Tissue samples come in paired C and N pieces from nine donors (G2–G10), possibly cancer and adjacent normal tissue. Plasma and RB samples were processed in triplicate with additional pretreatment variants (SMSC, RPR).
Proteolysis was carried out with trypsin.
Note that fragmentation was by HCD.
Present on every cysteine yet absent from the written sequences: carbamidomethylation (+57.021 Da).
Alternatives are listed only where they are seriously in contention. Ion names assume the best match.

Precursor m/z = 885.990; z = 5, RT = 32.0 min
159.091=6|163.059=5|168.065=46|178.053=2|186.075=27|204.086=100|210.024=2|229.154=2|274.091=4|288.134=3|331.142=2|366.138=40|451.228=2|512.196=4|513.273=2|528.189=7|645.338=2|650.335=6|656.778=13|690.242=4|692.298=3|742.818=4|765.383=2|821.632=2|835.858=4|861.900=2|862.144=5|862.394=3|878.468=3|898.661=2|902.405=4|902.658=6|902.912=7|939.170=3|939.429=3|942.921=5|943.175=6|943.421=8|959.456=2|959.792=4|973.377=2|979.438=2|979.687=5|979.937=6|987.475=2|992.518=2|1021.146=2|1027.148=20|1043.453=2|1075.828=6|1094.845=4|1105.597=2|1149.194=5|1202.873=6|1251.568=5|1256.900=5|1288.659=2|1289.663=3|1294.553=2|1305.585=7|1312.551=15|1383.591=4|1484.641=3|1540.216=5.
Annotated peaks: y5 at 513.27 | y6 at 650.34 | y9 at 1043.45 | y12 at 1312.55 | y12++ at 656.78 | y13 at 1383.59 | y13++ at 692.30 | y14 at 1484.64 | y14++ at 742.82 | y15++ at 835.86 | y17++ at 942.92 | b4 at 451.23 | b8 at 765.38 | b9 at 878.47 | b10 at 992.52 | b11 at 1105.60 | y12-H2O at 1294.55 | HexNAc-2H2O at 168.07 | HexNAc-H2O at 186.08 | HexNAc at 204.09 | HexHexNAc at 366.14 | HexHexNAcFuc at 512.20 | Hex2HexNAc at 528.19 | Y3++++ at 861.90 | Y4++++ at 902.41 | Y0+++ at 959.46 | Y1+++ at 1027.15 | Y1+Fuc+++ at 1075.83 | Y2+++ at 1094.85 | Y4+++ at 1202.87 | Y5+++ at 1256.90 | Y1++ at 1540.22 | int(TW) at 288.13 | immonium W at 159.09 | Y3++++ isotope at 862.14 | Y3++++ 2nd isotope at 862.39 | Y4++++ isotope at 902.66 | Y4++++ 2nd isotope at 902.91 | y17++ isotope at 943.42 | Y0+++ isotope at 959.79
Best match: AEIHGGSLINLTWTAPGDDYDHGTAHK with an N-glycan of about 1550 Da, composition not settled
Posterior probability: 90%